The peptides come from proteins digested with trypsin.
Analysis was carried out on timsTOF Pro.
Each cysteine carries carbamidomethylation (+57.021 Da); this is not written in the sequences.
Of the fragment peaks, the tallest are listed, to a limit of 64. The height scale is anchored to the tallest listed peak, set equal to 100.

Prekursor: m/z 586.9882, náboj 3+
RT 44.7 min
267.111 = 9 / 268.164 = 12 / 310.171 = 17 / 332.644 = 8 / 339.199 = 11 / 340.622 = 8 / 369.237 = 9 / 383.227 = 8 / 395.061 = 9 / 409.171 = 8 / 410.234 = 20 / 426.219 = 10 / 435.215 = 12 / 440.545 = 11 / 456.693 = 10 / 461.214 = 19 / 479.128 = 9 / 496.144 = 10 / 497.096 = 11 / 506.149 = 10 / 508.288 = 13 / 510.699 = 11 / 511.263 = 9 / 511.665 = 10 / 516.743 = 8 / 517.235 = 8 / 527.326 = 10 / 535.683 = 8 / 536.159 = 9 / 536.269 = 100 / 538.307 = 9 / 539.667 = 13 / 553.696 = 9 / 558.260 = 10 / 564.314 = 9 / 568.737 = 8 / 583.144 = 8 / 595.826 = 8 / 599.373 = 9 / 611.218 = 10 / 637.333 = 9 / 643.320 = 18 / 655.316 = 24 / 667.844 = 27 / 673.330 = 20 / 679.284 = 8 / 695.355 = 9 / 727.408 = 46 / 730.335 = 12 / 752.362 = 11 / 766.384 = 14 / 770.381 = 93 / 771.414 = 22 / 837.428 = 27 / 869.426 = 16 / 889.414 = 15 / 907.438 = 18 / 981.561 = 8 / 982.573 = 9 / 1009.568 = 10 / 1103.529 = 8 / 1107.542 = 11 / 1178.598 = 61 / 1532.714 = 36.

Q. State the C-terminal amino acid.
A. The residue is lysine (K).

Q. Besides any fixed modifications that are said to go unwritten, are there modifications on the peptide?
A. No, there is none to report.

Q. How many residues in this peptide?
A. Residue count: 16.

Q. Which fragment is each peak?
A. int PLG at 268.164, y2 at 310.171, int PHPE at 461.214, y4 at 536.269, y5-H2O at 655.316, y12++ at 667.844, y5 at 673.330, y6-H2O at 752.362, y6 at 770.381, y7 at 907.438, y9 at 1107.542, y10 at 1178.598

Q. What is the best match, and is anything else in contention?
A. LTPLGVASLHPHPEYK [99%]

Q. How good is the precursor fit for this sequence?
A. A theoretical m/z of 586.9894 puts the error at -2.1 ppm.

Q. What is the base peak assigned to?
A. The peak at m/z 536.269 is y4: the last 4 residues (PEYK), charge 1+.